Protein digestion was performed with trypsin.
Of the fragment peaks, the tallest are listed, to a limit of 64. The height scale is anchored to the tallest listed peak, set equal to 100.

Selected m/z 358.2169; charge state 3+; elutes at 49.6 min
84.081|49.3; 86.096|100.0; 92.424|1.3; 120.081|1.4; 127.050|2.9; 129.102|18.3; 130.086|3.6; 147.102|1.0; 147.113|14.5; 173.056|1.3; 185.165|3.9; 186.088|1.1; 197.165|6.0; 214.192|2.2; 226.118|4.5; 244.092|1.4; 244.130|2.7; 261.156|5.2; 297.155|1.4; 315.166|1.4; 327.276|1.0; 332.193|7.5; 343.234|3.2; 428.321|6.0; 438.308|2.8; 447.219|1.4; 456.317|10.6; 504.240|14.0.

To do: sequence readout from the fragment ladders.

Precursor at m/z 358.2169 and 3+, hence neutral mass 1071.629 Da.

y ladder (C-terminus first), start = water + proton (19.018):
y1 147.113: +128.095 = K
y2 261.156: +114.043 = N
y3 332.193: +71.037 = A
y4 447.219: +115.026 = D
y5 504.240: +57.021 = G
Delta mass, final y ion to intact peptide (MH+): 568.40 = a gap of unknown composition

b ions in order from the N-terminus, measured from a proton (1.007):
b? 343.234: +342.227 = a gap of unknown composition
b? 456.317: +113.083 = L/I

The complement of y 504.240 lies 113.09 from b 456.317: L/I

The steps fix <gap 342.227>LLGDANK, where a mass stands for residues that they leave open. L is written for L/I.

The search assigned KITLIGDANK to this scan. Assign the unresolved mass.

- KIT: calculated 342.227, observed 342.227
Peptide mass: 1071.629 Da (calculated).

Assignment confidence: 99%
Labelled peaks: imm K-17 (84.081) | imm L/I (86.096) | y1-18 (129.102) | y1-17 (130.086) | y1 (147.113) | internal-GD (173.056) | internal-AN (186.088) | a2 (214.192) | internal-GDA (244.092) | y2-17 (244.130) | y2 (261.156) | y3-17 (315.166) | y3 (332.193) | b3 (343.234) | a4 (428.321) | b4-18 (438.308) | y4 (447.219) | b4 (456.317) | y5 (504.240)